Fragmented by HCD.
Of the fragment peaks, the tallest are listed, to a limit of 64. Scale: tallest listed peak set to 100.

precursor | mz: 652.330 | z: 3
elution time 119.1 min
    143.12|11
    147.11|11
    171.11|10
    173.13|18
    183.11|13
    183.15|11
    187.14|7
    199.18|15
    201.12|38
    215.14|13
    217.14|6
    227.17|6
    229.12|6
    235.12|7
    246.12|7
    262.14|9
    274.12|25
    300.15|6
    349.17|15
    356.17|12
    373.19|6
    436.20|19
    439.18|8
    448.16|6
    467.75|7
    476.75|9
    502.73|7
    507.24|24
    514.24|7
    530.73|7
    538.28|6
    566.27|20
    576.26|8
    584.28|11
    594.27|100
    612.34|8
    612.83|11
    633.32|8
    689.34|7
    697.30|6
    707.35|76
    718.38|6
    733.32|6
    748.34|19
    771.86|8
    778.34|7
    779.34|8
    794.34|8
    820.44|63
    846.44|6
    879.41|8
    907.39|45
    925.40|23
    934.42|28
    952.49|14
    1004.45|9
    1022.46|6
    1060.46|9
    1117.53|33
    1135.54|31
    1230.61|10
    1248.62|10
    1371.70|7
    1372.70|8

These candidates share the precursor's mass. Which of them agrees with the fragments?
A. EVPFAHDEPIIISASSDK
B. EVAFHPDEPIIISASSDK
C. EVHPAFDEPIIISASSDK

B, namely EVAFHPDEPIIISASSDK.

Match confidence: very strong
Explained peaks: 143.12 (int(VA-CO)), 147.11 (y1), 171.11 (int(VA)), 199.18 (int(II-CO)), 201.12 (a2), 227.17 (int(II)), 229.12 (b2), 235.12 (int(HP)), 262.14 (y2), 300.15 (b3), 349.17 (y3), 356.17 (int(AFH)), 436.20 (y4), 439.18 (int(PDEP)), 502.73 (b9-H2O^2), 507.24 (y5), 566.27 (b5-H2O), 576.26 (y6-H2O), 584.28 (b5), 594.27 (y6), 689.34 (y7-H2O), 707.35 (y7), 778.34 (b7-H2O), 820.44 (y8), 907.39 (b8-H2O), 925.40 (b8), 1004.45 (b9-H2O), 1022.46 (b9), 1117.53 (b10-H2O), 1135.54 (b10), 1230.61 (b11-H2O), 1248.62 (b11), 1371.70 (y13), 1372.70 (y13 13C)